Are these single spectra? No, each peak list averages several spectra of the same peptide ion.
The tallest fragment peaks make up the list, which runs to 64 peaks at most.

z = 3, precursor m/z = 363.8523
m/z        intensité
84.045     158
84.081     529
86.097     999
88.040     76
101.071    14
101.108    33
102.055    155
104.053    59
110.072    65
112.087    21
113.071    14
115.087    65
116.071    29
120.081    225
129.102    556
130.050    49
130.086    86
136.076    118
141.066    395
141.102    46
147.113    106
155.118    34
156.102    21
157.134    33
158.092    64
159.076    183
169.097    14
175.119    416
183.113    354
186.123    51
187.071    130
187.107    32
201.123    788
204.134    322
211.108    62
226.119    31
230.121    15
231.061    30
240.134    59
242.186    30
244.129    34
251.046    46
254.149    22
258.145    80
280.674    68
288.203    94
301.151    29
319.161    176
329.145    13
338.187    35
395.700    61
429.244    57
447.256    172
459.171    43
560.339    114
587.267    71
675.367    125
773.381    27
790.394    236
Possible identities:
- ADLDDIKDGK 99%
Molecular formula: C45H76N12O19; Calculated mass: 1088.5350 Da; Explained intensity: 53%; Taxon: Escherichia coli; Order not shown by the fragments: A1-D2
Fragment annotation: 86.097 immonium L/I; 129.102 y1-H2O; 84.081 immonium K-NH3; 204.134 y2; 790.394 y7; 159.076 a2; 319.161 y3; 447.256 y4; 187.071 b2; 675.367 y6; 560.339 y5; 147.113 y1; 130.086 y1-NH3; 88.040 immonium D; 280.674 y5 2+; 395.700 y7 2+; 429.244 y4-H2O; 186.123 y2-H2O; 459.171 int DLDD; 338.187 y6 2+; 101.108 immonium K; 187.107 y2-NH3; 301.151 y3-H2O

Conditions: Taxon: Escherichia coli. Fragmentation used: HCD.